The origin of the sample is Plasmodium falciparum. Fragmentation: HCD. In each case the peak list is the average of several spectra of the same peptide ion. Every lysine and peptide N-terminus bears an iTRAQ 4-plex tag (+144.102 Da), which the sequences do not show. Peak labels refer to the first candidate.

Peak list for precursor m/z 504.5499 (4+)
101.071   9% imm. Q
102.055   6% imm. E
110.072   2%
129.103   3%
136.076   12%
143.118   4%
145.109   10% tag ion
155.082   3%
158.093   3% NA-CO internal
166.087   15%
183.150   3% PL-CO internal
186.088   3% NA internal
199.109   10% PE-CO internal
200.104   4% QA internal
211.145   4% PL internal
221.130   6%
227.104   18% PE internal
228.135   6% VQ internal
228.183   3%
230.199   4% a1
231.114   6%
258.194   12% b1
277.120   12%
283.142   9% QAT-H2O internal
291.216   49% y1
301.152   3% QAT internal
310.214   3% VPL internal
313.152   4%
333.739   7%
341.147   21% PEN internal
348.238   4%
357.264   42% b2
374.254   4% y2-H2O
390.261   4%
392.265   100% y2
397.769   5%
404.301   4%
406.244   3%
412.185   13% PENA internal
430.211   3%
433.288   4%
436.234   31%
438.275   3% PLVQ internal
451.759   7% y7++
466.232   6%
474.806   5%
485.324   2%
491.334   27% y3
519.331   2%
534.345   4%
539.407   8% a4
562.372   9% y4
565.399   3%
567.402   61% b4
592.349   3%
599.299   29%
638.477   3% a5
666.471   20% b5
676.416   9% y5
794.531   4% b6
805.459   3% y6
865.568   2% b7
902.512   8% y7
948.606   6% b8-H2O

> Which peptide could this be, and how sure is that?
LVPLVQATFPENAVTK [99%]

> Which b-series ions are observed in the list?
b1, b2, b4, b5, b6 and b7.

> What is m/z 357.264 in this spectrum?
m/z 357.264 is due to b2, that is, the first 2 residues (LV), charge 1+.

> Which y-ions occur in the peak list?
y1, y2, y3, y4, y5, y6 and y7.